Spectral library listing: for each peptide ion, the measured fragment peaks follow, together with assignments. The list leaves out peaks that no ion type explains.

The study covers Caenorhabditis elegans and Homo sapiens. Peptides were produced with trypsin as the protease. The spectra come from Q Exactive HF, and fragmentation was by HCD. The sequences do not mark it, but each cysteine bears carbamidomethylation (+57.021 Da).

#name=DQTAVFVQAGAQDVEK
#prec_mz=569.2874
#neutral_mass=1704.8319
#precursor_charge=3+
# ProductMz I Ion
120.081 1.00 F immonium
129.103 0.68 y1-H2O
130.086 0.50 y1-NH3
147.113 0.74 y1
200.104 0.19 int. AGA
216.099 0.12 a2
226.083 0.14 b2-H2O
227.067 0.17 b2-NH3
244.093 0.76 b2
254.150 0.11 int. TAV-H2O
257.125 0.13 int. QAG
258.144 0.27 y2-H2O
272.159 0.36 int. TAV
276.156 0.30 y2
315.131 0.15 int. AQD
327.131 0.26 b3-H2O
345.141 0.16 b3
372.152 0.23 int. GAQD
375.223 0.27 y3
398.168 0.53 b4-H2O
416.178 0.31 b4
419.228 0.11 int. TAVF
464.234 0.28 y9-H2O++
490.253 0.33 y4
497.238 0.19 b5-H2O
515.248 0.47 b5
601.286 0.12 y5-NH3
618.310 0.30 y5
644.307 0.35 b6-H2O
662.320 0.34 b6
689.348 0.23 y6
746.367 0.78 y7
817.408 0.73 y8
927.453 0.10 y9-H2O
928.445 0.32 y9-NH3
945.470 0.17 y9
//
How sure: firm

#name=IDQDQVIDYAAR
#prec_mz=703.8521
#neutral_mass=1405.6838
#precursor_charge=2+
# ProductMz I Ion
101.071 0.33 Q immonium
112.087 0.14 R-NH3 immonium
136.076 0.39 Y immonium
158.093 0.14 y1-NH3
175.119 1.00 y1
201.123 0.51 a2
229.117 0.29 b2
246.157 0.16 y2
341.219 0.18 int. QVI
343.163 0.08 int. DQV
357.179 0.08 b3
359.121 0.08 int. DQD
480.258 0.26 y4
595.283 0.24 y5
708.369 0.42 y6
807.440 0.23 y7
935.499 0.11 y8
1050.528 0.09 y9
//
How sure: firm

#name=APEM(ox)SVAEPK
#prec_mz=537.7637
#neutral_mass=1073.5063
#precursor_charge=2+
# ProductMz I Ion
84.045 0.16 E-H2O immonium
84.081 0.27 K-NH3 immonium
101.108 0.05 K immonium
102.056 0.24 E immonium
129.103 0.45 y1-H2O
130.087 0.20 y1-NH3
141.102 0.26 a2
147.113 0.49 y1
169.097 0.21 b2
226.155 0.20 y2-H2O
240.135 0.04 int. SVA-H2O
244.166 1.00 y2
258.145 0.09 int. SVA
270.146 0.06 a3
298.140 0.06 b3
355.201 0.08 y3-H2O
374.137 0.10 int. PEM(ox)
444.248 0.10 y4
445.175 0.04 b4
470.243 0.16 y9-CH4SO++
493.236 0.04 y9-H2O++
502.243 0.33 y9++
630.349 0.11 y6
631.280 0.05 b6
702.323 0.05 b7
713.388 0.10 y7-CH4SO
777.385 0.05 y7
906.424 0.08 y8
//
How sure: firm

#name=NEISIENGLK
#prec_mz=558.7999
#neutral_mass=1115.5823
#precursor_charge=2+
# ProductMz I Ion
84.045 0.11 E-H2O immonium
84.082 0.21 K-NH3 immonium
86.097 0.94 L/I immonium
87.056 0.12 a1
102.056 0.23 E immonium
129.103 0.35 y1-H2O
130.087 0.22 y1-NH3
143.118 0.05 int. GL-CO
147.113 0.32 y1
171.113 0.07 int. GL
173.129 0.10 int. IS-CO
183.113 0.05 int. IS-H2O
201.123 0.13 int. IS
215.139 0.18 int. EI-CO
216.098 0.45 a2
225.125 0.04 int. EI-H2O
226.082 0.20 b2-H2O
243.134 0.06 int. EI
244.093 0.48 b2
260.198 0.04 y2
317.219 0.13 y3
340.148 1.00 b3-NH3
357.176 0.11 b3
431.263 0.10 y4
542.295 0.04 y5-H2O
543.280 0.05 y5-NH3
673.396 0.07 y6
743.397 0.04 y7-NH3
760.422 0.37 y7
873.509 0.17 y8
//
How sure: firm

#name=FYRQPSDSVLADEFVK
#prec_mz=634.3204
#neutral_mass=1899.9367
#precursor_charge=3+
# ProductMz I Ion
136.076 1.00 Y immonium
147.113 0.92 y1
197.129 0.18 y3++
229.156 0.14 y2-NH3
234.123 0.68 b3++
246.181 0.32 y2
283.144 0.35 a2
300.157 0.14 int. LAD
316.113 0.32 int. ADE
392.148 0.19 int. DEF
393.249 0.21 y3
429.196 0.13 int. LADE
463.184 0.27 int. ADEF
467.239 0.24 b3
482.221 0.21 b8-H2O++
522.293 0.27 y4
595.296 0.30 b4
637.321 0.39 y5
708.357 0.87 y6
821.440 0.78 y7
894.414 0.49 b7
963.432 0.45 b8-H2O
981.440 0.57 b8
1080.502 0.32 b9
1176.558 0.14 b10-NH3
//
How sure: firm

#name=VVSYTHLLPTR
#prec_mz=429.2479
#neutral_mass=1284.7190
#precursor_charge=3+
# ProductMz I Ion
110.072 0.44 H immonium
112.087 0.02 R-NH3 immonium
136.076 0.19 Y immonium
158.092 0.02 y1-NH3
159.113 0.04 int. VS-CO
171.114 0.02 int. PT-CO
171.149 1.00 a2
175.119 0.22 y1
187.109 0.03 int. VS
199.109 0.01 int. PT
199.145 0.17 b2
211.119 0.05 int. TH-CO
221.104 0.03 int. TH-H2O
223.108 0.46 int. SY-CO
223.155 0.06 int. HL-CO
239.114 0.20 int. TH
251.104 0.15 int. SY
251.150 0.10 int. HL
352.151 0.03 int. SYT
352.199 0.09 int. THL
356.193 0.13 y3-NH3
364.233 0.04 int. HLL
368.727 0.51 y6++
373.220 0.46 y3
402.178 0.03 int. YTH
410.246 0.05 y7-H2O++
419.251 0.23 y7++
465.282 0.01 int. THLL
469.278 0.04 y4-NH3
486.304 0.52 y4
489.210 0.09 int. SYTH
491.779 0.02 y8-H2O++
500.781 0.05 y8++
535.292 0.04 y9-H2O++
544.300 0.20 y9++
593.836 0.05 y10++
599.388 0.71 y5
736.447 0.29 y6
837.497 0.19 y7
1087.586 0.02 y9
//
How sure: firm